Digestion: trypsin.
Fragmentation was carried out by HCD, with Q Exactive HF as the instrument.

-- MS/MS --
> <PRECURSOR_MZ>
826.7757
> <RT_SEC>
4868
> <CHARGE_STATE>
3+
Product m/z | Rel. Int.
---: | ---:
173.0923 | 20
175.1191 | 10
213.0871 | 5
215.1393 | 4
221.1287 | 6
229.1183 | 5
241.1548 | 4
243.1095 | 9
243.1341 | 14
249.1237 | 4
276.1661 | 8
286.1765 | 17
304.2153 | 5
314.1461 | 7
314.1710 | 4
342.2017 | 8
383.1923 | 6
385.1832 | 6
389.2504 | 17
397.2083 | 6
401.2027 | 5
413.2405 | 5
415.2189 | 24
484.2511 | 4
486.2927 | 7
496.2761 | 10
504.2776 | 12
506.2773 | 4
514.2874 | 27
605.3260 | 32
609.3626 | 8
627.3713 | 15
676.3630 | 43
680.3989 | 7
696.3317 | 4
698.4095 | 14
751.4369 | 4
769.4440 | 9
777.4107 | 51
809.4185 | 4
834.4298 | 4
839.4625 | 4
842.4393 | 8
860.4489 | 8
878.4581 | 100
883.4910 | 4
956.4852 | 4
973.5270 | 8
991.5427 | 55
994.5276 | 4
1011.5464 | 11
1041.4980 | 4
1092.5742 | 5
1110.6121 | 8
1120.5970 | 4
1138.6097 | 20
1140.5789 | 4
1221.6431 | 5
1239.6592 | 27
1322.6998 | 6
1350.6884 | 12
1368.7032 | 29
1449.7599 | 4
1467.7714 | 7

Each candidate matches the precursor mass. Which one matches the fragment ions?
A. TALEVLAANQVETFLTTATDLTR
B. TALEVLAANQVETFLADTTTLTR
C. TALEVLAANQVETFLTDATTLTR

TALEVLAANQVETFLTTATDLTR, option A. In terms of matched b and y ions, the counts are 24 for A, 20 for B and 21 for C.

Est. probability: 99%
Peak assignments: 173.09 -> b2 | 175.12 -> y1 | 215.14 -> int(LT) | 221.13 -> int(TF-CO) | 229.12 -> int(EV) | 243.11 -> int(NQ) | 243.13 -> int(LE) | 249.12 -> int(TF) | 276.17 -> y2 | 286.18 -> b3 | 314.15 -> int(ANQ) | 314.17 -> int(ALE) | 342.20 -> int(LEV) | 385.18 -> int(AANQ) | 389.25 -> y3 | 397.21 -> b4-H2O | 401.20 -> int(ATDL) | 413.24 -> int(ALEV) | 415.22 -> b4 | 486.29 -> a5 | 496.28 -> y9^2+ | 504.28 -> y4 | 514.29 -> b5 | 605.33 -> y5 | 609.36 -> b6-H2O | 627.37 -> b6 | 676.36 -> y6 | 680.40 -> b7-H2O | 698.41 -> b7 | 751.44 -> b8-H2O | 769.44 -> b8 | 777.41 -> y7 | 860.45 -> y8-H2O | 878.46 -> y8 | 883.49 -> b9 | 973.53 -> y9-H2O | 991.54 -> y9 | 994.53 -> b10-NH3 | 1011.55 -> b10 | 1110.61 -> b11 | 1120.60 -> y10-H2O | 1138.61 -> y10 | 1221.64 -> b12-H2O | 1239.66 -> b12 | 1322.70 -> b13-H2O | 1350.69 -> y12-H2O | 1368.70 -> y12 | 1449.76 -> y13-H2O | 1467.77 -> y13